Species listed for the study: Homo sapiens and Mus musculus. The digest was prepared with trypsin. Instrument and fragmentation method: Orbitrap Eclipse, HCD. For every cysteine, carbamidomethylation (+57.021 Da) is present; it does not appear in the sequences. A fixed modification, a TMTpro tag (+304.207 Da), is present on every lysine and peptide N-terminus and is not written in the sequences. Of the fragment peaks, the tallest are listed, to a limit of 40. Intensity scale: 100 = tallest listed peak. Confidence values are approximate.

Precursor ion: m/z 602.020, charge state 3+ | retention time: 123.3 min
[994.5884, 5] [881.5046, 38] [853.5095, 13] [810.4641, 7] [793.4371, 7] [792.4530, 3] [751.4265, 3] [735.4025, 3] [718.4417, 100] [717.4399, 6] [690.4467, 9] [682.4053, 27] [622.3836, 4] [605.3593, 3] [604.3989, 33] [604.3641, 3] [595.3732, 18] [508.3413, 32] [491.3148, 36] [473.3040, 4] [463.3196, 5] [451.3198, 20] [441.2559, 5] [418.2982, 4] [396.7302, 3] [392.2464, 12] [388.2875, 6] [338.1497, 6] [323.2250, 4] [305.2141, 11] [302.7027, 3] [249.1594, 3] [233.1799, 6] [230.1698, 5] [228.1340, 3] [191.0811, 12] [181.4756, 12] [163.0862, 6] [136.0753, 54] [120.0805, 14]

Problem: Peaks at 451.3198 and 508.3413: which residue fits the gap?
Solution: The separation is 57.0215, consistent with glycine (G) at residue mass 57.0215.

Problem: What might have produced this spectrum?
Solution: SVLNYLQSSGK (confidence 0.99)

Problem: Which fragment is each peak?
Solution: {"y1": 451.3198, "y2": 508.3413, "y3": 595.3732, "y4": 682.4053, "y5": 810.4641, "b1": 392.2464, "b2": 491.3148, "b3": 604.3989, "b4": 718.4417, "b5": 881.5046, "b6": 994.5884, "y5-H2O": 792.4530, "y5-NH3": 793.4371, "y5-H2O²⁺": 396.7302, "b2-H2O": 473.3040, "a2": 463.3196, "a4": 690.4467, "a5": 853.5095, "int(LN)": 228.1340, "immonium Y": 136.0753, "whole tag": 305.2141}

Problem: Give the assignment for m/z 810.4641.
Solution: The peak at m/z 810.4641 belongs to y5, i.e. the last 5 residues (QSSGK), charge 1+.

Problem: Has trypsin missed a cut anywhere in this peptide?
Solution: Zero.

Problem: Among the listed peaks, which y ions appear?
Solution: y1, y2, y3, y4 and y5.